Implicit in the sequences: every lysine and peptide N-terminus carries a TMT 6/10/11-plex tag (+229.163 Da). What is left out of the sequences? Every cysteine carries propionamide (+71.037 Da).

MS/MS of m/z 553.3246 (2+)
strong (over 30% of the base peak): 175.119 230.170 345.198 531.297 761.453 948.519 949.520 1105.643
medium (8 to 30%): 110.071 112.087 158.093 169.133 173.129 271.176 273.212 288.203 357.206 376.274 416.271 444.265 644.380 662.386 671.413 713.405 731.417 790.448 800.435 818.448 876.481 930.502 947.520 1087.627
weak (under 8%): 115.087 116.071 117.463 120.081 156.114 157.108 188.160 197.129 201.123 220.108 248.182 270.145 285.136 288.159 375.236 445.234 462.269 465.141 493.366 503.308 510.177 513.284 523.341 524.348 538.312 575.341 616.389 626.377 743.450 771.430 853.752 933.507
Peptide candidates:
#1 DVSLSSLR, 0.99
Mods: only the fixed ones; Formula: C44[13C]4H85N12[15N]O16; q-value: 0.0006; Source protein: Disco-interacting protein 2 homolog B (Dip2b, Q3UH60); Protein positions: 625-632; Protein's organism: Mus musculus; Observed mass: 1104.635 Da; Residues whose order the peaks leave open: none
Matched peaks: 112.087 (Imm-R-NH3), 157.108 (y1-H2O), 158.093 (y1-NH3), 173.129 (int. SL-CO), 175.119 (y1), 201.123 (int. SL), 230.170 (whole tag), 271.176 (y2-NH3), 288.203 (y2), 345.198 (b1), 375.236 (y3), 416.271 (a2), 444.265 (b2), 462.269 (y4), 503.308 (a3), 513.284 (b3-H2O), 531.297 (b3), 616.389 (a4), 626.377 (b4-H2O), 644.380 (b4), 662.386 (y6), 713.405 (b5-H2O), 731.417 (b5), 743.450 (y7-H2O), 761.453 (y7), 790.448 (a6), 800.435 (b6-H2O), 818.448 (b6), 1105.643 (parent)

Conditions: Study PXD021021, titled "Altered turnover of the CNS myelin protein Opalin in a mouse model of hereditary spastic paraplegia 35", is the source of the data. Sample origin: Mus musculus. Sample conditions: material: brain myelin; mixed conditions: wild type and FA2H knockout at 6, 13 and 17 months. The protease here was trypsin. The instrument was LTQ Orbitrap Velos. Peaks come from MaxQuant's processed lists, in which most multiply charged fragments are given as 1+.